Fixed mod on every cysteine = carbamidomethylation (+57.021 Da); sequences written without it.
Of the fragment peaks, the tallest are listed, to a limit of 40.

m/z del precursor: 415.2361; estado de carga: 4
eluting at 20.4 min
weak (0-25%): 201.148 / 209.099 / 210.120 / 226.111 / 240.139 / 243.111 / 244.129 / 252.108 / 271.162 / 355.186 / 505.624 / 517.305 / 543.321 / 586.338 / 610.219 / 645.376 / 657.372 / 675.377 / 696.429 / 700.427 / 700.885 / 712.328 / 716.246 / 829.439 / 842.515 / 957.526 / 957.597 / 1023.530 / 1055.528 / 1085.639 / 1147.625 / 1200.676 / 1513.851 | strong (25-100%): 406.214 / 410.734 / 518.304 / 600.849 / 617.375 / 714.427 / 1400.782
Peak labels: 518.304: y(4) | 617.375: y(5) | 714.427: y(6) | 842.515: y(7) | 1085.639: y(9) | 543.321: y(9)²⁺ | 1200.676: y(10) | 600.849: y(10)²⁺ | 657.372: y(11)²⁺ | 1400.782: y(12) | 700.885: y(12)²⁺ | 1513.851: y(13) | 1023.530: b(10)-H2O | 410.734: prec-H2O⁴⁺ | 244.129: DK internal
Proposed peptides:
* GSISIDKDKPVTNRK, probability 0.99
Modifications: none
Chemical formula: C70H124N22O24
Theoretical neutral mass: 1656.9159 Da
Precursor error: -0.4 ppm
Intensity explained: 61%
Bond coverage: 9 of 14
Order not fixed by the main ion series: G1-S2, K7-D8, T12-K15

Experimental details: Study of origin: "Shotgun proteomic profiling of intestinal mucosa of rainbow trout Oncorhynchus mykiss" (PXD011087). Derived from Oncorhynchus mykiss. Sample details: material: posterior intestinal mucosa; treatment: Yersinia ruckeri biotype 1 (CSF007-82) bath exposure; time: 3 days post exposure; extract: FASP tryptic digest. The protein sample was treated with trypsin for digestion. The mass spectrometer used for acquisition was TripleTOF 5600.